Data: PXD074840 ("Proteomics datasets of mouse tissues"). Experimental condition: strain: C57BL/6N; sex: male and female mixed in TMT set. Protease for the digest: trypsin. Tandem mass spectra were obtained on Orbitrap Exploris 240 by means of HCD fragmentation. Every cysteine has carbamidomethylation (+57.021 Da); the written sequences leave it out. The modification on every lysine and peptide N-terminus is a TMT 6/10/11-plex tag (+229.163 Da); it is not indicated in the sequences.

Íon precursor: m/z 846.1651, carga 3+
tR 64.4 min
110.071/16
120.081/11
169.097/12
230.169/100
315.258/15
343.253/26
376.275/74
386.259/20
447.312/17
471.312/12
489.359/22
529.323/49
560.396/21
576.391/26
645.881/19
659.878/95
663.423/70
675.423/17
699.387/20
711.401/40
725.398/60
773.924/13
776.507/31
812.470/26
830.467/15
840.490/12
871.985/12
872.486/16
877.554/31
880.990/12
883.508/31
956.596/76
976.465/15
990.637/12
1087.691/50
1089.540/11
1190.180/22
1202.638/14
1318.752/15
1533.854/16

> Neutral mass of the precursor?
By the relation M = (m/z − 1.00728) × 3, M is 2535.473 Da.

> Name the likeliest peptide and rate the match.
  LQGGKDFNMPLTISSLK, 99%

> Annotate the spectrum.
[(120.081, "immonium F"), (230.169, "whole tag"), (315.258, "a1"), (343.253, "b1"), (376.275, "y1"), (471.312, "b2"), (489.359, "y2"), (529.323, "b6++"), (576.391, "y3"), (659.878, "b8++"), (663.423, "y4"), (725.398, "b9++"), (773.924, "b10++"), (776.507, "y5"), (830.467, "b11++"), (840.490, "parent-NH3+++"), (871.985, "b12-H2O++"), (872.486, "b12-H2O++ 13C"), (877.554, "y6"), (880.990, "b12++"), (990.637, "y7"), (1087.691, "y8"), (1318.752, "b8")]
Probably co-isolated: GVPESLASGEGAGAGLPALDLAK, 3+, precursor 846.81. Ions: b2 386.259, y2 447.312, y3 560.396, y4 675.423, b5 699.387, b6 812.470, b7 883.508, y7 956.596